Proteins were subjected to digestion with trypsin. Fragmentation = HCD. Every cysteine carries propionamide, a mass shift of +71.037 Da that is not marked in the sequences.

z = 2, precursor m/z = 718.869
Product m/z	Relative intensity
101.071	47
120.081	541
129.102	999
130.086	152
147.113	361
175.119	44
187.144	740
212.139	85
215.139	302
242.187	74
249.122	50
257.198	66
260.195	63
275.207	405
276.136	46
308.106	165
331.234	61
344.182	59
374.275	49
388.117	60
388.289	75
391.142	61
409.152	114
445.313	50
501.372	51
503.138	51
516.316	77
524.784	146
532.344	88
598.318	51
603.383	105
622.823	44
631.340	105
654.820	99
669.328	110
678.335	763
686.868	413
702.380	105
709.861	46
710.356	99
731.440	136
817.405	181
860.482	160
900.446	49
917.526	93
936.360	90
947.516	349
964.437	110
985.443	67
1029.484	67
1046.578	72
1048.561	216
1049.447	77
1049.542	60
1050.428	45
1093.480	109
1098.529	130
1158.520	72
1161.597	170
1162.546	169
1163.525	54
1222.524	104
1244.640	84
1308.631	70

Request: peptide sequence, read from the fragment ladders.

With m/z 718.869 and charge 2+, the precursor has a neutral mass of 1435.723 Da.

y ladder as read from the C-terminus, with water plus a proton (19.018) as the base:
y1 147.113: +128.095 = K
y2 275.207: +128.094 = K
y3 388.289: +113.082 = L/I
y4 501.372: +113.083 = L/I
y(n) 917.526: +416.154 = residues not identified by this step
y(n) 1046.578: +129.052 = E
y(n) 1161.597: +115.019 = D
y(n) 1308.631: +147.034 = M(+15.99)
MH+ - last y ion: 128.10 = K

The b-ion series, read from the N-terminus, with a start of 1.007 (one proton):
b2 276.136: +275.129 = possibly F + Q, or K + M(+15.99) (order not shown)
b(n) 936.360: +660.224 = residues not identified by this step
b(n) 1049.447: +113.087 = L/I
b(n) 1162.546: +113.099 = L/I
From the final b ion to the whole peptide (MH+ minus water): 256.17 = a mass that would fit K + K

Partial sequence: KM[Oxidation]DE<416.154>LLKK. Leu and Ile weigh the same, so both are written L.

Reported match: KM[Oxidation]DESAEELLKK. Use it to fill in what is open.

SAEE weighs 416.154, for the gap of 416.154.
Total: 1435.723 Da calculated, 1435.723 Da from the precursor.

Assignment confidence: 0.99
Ion assignments:
129.102: y1-18
130.086: y1-17
147.113: y1
212.139: b2-64
257.198: y2-18
275.207: y2
276.136: b2
388.289: y3
501.372: y4
622.823: y11-64^2
654.820: y11^2
686.868: precursor-64^2
709.861: precursor-18^2
710.356: precursor-17^2
917.526: y8
936.360: b8
985.443: b9-64
1046.578: y9
1049.447: b9
1098.529: b10-64
1161.597: y10
1162.546: b10
1244.640: y11-64
1308.631: y11